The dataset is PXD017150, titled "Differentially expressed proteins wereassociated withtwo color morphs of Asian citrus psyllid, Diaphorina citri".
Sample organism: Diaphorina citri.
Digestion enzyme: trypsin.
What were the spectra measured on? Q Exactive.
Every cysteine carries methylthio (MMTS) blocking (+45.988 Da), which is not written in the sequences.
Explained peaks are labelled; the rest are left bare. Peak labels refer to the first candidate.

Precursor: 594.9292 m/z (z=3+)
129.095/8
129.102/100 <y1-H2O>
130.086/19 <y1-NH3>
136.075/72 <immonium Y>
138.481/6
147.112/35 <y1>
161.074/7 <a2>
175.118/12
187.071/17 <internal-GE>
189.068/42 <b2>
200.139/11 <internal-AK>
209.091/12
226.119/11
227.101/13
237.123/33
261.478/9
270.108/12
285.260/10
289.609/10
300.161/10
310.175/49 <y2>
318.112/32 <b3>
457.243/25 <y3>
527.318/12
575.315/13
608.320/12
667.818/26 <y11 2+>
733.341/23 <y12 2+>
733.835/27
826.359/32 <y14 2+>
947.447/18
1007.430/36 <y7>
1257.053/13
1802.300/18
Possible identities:
- MGEMGAAKEEEYFYK, probability 99%
Formula: C79H115N17O26S2
Calculated mass: 1781.7641 Da
Precursor error: +1.0 ppm
Cleavages seen: 8 of 14
Organism: Diaphorina citri
Precursor neutral mass: 1781.766 Da